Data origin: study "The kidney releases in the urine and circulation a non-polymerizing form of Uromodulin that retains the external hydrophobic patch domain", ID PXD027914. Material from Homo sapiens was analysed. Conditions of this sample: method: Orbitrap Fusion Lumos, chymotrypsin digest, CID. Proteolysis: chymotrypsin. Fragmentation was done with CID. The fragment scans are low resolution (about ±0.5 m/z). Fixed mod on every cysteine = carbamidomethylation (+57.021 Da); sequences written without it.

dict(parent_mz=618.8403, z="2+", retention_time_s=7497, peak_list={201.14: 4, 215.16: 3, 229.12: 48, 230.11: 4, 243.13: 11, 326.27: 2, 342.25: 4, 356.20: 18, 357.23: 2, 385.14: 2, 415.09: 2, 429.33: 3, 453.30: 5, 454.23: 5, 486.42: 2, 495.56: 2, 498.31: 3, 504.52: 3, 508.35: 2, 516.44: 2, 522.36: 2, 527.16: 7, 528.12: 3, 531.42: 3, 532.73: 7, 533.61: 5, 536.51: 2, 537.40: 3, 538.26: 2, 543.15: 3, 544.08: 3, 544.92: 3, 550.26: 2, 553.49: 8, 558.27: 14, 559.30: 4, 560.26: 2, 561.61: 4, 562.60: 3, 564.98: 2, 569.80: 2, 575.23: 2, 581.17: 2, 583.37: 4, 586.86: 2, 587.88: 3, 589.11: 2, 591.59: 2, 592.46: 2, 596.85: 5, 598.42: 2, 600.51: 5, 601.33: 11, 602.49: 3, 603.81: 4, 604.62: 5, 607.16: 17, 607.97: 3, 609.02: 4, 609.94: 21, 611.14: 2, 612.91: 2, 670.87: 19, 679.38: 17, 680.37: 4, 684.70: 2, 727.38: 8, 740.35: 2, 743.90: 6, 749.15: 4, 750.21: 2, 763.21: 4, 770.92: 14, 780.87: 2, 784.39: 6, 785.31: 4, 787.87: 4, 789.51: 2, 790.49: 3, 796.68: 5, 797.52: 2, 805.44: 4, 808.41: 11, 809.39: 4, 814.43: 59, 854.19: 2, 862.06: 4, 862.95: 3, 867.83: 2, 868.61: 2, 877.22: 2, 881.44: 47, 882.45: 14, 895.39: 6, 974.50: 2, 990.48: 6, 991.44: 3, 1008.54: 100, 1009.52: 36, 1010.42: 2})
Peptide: LELPPEESLPL
P(correct): 99%
PTMs: none
Molecular formula: C57H93N11O19
Calculated monoisotopic mass: 1235.6649 Da
Mass error: +0.9 ppm
Share of listed intensity explained: 54%
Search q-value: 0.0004
From protein: Putative hydrolase DDAH2 (DDAH2, O95865)
Location: 61-71
Observed mass: 1235.666 Da
Assignments:
a(2): 215.16
y(2): 229.12
b(2): 243.13
y(3): 342.25
b(3): 356.20
b(3) iso1: 357.23
y(4): 429.33
b(4): 453.30
b(5): 550.26
y(5): 558.27
y(5) iso1: 559.30
precursor-H2O++: 609.94
b(6): 679.38
b(6) iso1: 680.37
y(7): 784.39
y(7) iso1: 785.31
b(7): 808.41
b(7) iso1: 809.39
y(8): 881.44
y(8) iso1: 882.45
b(8): 895.39
b(9)-H2O: 990.48
b(9)-H2O iso1: 991.44
b(9): 1008.54
b(9) iso1: 1009.52